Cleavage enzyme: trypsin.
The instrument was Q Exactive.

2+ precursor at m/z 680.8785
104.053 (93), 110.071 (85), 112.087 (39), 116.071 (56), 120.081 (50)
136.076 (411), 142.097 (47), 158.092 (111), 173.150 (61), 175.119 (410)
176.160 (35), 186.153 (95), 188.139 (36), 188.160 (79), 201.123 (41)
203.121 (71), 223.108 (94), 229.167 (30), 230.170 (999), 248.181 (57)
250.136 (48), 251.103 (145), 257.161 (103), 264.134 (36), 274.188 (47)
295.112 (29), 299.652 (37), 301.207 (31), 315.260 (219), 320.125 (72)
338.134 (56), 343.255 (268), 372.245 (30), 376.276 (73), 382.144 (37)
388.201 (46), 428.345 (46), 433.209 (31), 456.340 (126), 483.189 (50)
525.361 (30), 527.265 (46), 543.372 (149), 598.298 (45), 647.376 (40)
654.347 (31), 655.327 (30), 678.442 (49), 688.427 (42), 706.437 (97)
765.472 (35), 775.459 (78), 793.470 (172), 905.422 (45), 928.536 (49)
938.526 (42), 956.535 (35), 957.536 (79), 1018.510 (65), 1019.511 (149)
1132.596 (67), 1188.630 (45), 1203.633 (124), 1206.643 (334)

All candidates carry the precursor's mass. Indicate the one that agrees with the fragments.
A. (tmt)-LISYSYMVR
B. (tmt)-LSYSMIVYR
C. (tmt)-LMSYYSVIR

A; (tmt)-LISYSYMVR. Matched b and y ions: 11 for A, 3 for B and 3 for C.

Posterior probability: 0.99
Peak assignments: 175.119 -> y1, 274.188 -> y2, 655.327 -> y5, 905.422 -> y7, 1018.510 -> y8, 343.255 -> b1, 456.340 -> b2, 543.372 -> b3, 706.437 -> b4, 793.470 -> b5, 956.535 -> b6, 158.092 -> y1-NH3, 257.161 -> y2-NH3, 388.201 -> y3-NH3, 525.361 -> b3-H2O, 688.427 -> b4-H2O, 775.459 -> b5-H2O, 938.526 -> b6-H2O, 315.260 -> a1, 428.345 -> a2, 678.442 -> a4, 765.472 -> a5, 928.536 -> a6, 201.123 -> int IS, 223.108 -> int SY-CO, 251.103 -> int SY, 295.112 -> int YM, 320.125 -> int SYS-H2O, 338.134 -> int SYS, 382.144 -> int SYM, 104.053 -> imm(M), 112.087 -> imm(R-NH3), 136.076 -> imm(Y), 230.170 -> intact tag